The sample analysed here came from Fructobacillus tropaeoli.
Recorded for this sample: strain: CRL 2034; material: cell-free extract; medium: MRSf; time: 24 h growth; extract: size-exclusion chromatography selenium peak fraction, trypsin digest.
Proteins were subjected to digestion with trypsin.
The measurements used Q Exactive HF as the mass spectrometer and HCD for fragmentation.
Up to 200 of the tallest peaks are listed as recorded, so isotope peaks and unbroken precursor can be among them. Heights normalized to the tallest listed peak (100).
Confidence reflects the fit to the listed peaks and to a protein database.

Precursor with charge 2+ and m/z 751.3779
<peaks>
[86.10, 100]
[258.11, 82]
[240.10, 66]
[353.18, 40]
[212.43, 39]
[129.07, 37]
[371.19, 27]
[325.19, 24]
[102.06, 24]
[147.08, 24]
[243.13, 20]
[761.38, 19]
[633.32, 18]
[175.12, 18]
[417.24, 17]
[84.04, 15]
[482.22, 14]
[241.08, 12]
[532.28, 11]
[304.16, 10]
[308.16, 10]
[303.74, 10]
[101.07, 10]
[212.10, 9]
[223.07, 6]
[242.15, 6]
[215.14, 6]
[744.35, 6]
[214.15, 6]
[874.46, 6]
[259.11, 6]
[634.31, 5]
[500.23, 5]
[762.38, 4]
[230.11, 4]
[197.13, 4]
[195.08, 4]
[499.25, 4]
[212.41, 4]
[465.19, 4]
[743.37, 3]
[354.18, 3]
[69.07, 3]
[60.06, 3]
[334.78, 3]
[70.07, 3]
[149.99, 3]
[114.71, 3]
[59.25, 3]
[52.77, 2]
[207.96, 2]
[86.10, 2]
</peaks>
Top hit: EQIEQIQTDIER - 99%
PTMs: none | Precursor error: -0.5 ppm | Matched intensity: 73% | Source protein: Aspartokinase (FTRO_0021060, A0A3F3HD24) | Position in protein: 361-372 | Protein's organism: Fructobacillus tropaeoli | Measured neutral mass: 1500.741 Da
Annotation: 175.12 is y1 | 304.16 is y2 | 417.24 is y3 | 532.28 is y4 | 633.32 is y5 | 761.38 is y6 | 874.46 is y7 | 258.11 is b2 | 371.19 is b3 | 500.23 is b4 | 743.37 is y6-18 | 744.35 is y6-17 | 240.10 is b2-18 | 241.08 is b2-17 | 353.18 is b3-18 | 482.22 is b4-18 | 102.06 is a1 | 230.11 is a2 | 214.15 is internal QI-28 | 215.14 is internal IE-28 | 242.15 is internal QI | 243.13 is internal IE | 499.25 is internal QIEQ | 84.04 is Imm-E-18 | 86.10 is Imm-L/I | 101.07 is Imm-Q | 259.11 is b2+i | 634.31 is y5+i | 762.38 is y6+i